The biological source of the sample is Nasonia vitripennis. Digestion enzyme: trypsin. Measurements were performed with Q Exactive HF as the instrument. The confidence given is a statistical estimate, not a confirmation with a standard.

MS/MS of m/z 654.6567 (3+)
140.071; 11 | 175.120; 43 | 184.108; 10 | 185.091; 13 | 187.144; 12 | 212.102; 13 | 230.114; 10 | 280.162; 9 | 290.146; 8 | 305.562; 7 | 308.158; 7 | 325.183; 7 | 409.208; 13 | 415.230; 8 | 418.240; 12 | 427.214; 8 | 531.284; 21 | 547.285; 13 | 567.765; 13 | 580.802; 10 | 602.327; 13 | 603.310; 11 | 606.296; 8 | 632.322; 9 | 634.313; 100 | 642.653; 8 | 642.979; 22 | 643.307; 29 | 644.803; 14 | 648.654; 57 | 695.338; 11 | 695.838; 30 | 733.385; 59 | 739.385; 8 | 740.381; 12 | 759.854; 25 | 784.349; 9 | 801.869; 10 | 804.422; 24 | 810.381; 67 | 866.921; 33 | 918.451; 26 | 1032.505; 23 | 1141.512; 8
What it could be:
  QTITENDKNNAVSEKDR (confidence 0.99)
Chemical formula: C78H132N26O33; Calculated monoisotopic mass: 1960.9450 Da; Cleavages seen: 14 of 16; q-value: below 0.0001; Protein: Septin (100114230, A0A7M7M2C1); Order not fixed by the main ion series: Q1-T2, N6-D7
What each peak is:
140.071; 11 [unknown] | 175.120; 43 [y1] | 184.108; 10 [unknown] | 185.091; 13 [unknown] | 187.144; 12 [unknown] | 212.102; 13 [b2-H2O] | 230.114; 10 [b2] | 280.162; 9 [unknown] | 290.146; 8 [y2] | 305.562; 7 [unknown] | 308.158; 7 [unknown] | 325.183; 7 [b3-H2O] | 409.208; 13 [unknown] | 415.230; 8 [unknown] | 418.240; 12 [y3] | 427.214; 8 [b4-NH3] | 531.284; 21 [unknown] | 547.285; 13 [y4] | 567.765; 13 [unknown] | 580.802; 10 [y10^2] | 602.327; 13 [unknown] | 603.310; 11 [unknown] | 606.296; 8 [b11-H2O^2] | 632.322; 9 [unknown] | 634.313; 100 [y5] | 642.653; 8 [unknown] | 642.979; 22 [unknown] | 643.307; 29 [unknown] | 644.803; 14 [unknown] | 648.654; 57 [parent-H2O^3] | 695.338; 11 [y12^2] | 695.838; 30 [unknown] | 733.385; 59 [y6] | 739.385; 8 [unknown] | 740.381; 12 [unknown] | 759.854; 25 [y13^2] | 784.349; 9 [b7-H2O] | 801.869; 10 [y14-NH3^2] | 804.422; 24 [y7] | 810.381; 67 [y14^2] | 866.921; 33 [y15^2] | 918.451; 26 [y8] | 1032.505; 23 [y9] | 1141.512; 8 [b10-NH3]